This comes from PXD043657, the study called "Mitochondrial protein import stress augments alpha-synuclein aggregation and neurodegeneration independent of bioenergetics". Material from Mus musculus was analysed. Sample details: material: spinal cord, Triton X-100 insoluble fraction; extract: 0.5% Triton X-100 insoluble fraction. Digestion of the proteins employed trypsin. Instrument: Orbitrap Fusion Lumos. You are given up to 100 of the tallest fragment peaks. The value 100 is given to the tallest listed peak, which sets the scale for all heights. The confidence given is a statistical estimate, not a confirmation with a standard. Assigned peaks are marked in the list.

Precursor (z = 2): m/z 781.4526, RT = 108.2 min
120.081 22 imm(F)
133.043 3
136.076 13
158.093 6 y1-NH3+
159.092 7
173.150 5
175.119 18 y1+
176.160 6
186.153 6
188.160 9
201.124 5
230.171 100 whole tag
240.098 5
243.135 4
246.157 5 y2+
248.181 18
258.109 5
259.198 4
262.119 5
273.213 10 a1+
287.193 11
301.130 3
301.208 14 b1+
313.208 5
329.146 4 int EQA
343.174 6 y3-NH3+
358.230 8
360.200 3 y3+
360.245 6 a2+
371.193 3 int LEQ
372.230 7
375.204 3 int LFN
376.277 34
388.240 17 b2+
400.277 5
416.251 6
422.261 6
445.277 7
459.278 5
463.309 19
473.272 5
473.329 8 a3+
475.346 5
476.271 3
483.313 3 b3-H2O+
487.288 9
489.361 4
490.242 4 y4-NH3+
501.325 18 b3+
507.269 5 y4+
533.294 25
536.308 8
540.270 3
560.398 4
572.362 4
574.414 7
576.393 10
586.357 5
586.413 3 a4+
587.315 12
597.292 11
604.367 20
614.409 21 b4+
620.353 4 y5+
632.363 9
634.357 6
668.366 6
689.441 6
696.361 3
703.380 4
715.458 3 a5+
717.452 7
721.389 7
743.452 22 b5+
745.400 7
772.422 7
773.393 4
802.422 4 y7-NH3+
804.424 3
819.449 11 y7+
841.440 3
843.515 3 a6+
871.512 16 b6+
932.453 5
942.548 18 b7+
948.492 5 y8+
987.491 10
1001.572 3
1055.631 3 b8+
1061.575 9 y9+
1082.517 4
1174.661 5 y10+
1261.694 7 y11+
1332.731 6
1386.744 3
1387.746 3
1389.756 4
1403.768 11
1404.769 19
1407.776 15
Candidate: [TMT6plex]-ASLLEQALFNAR (prob. 0.99)
PTMs: a TMT 6/10/11-plex tag on the N-terminus | Molecular formula: C67[13C]4H117N18[15N]O20 | Calculated monoisotopic mass: 1560.8827 Da | Mass error: +5.1 ppm | Intensity explained: 44% | Protein match: Microtubule-actin cross-linking factor 1, isoforms 6/7 (Macf1, Q69ZZ9) | Position in protein: 1367-1378